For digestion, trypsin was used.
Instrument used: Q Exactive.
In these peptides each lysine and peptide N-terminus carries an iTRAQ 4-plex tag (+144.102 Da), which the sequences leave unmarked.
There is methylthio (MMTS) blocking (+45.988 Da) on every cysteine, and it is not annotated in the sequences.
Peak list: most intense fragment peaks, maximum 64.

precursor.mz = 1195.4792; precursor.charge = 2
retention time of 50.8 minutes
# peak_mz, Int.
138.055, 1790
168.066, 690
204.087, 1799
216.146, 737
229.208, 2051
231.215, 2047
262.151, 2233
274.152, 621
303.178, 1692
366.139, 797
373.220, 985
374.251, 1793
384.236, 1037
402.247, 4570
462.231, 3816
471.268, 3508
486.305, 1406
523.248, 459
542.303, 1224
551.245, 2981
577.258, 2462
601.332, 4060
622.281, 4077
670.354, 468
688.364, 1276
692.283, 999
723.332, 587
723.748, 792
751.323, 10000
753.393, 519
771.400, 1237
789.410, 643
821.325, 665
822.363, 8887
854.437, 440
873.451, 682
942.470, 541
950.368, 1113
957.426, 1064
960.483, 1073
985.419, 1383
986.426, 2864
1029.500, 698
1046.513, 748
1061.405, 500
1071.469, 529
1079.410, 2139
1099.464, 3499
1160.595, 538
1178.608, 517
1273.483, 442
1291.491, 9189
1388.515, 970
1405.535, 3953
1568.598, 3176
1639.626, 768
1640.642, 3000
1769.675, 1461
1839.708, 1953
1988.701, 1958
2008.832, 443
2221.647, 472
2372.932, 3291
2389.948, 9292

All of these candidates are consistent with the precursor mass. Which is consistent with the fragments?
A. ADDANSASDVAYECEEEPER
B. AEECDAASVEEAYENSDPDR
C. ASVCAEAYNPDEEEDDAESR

ASVCAEAYNPDEEEDDAESR, labeled C. Number of matched b and y ions: 1 for A, 1 for B and 22 for C.

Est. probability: 99%
Ion assignments: 262.15 [y2] | 462.23 [y4] | 577.26 [y5] | 692.28 [y6] | 821.33 [y7] | 950.37 [y8] | 1079.41 [y9] | 1291.49 [y11] | 1405.54 [y12] | 1568.60 [y13] | 1639.63 [y14] | 1839.71 [y16] | 1988.70 [y17] | 216.15 [b1] | 303.18 [b2] | 402.25 [b3] | 551.25 [b4] | 622.28 [b5] | 751.32 [b6] | 822.36 [b7] | 985.42 [b8] | 1099.46 [b9] | 1061.41 [y9-H2O] | 1273.48 [y11-H2O] | 1388.52 [y12-NH3] | 384.24 [b3-H2O] | 374.25 [a3] | 523.25 [a4] | 723.33 [a6] | 957.43 [a8] | 1071.47 [a9] | 2389.95 [parent]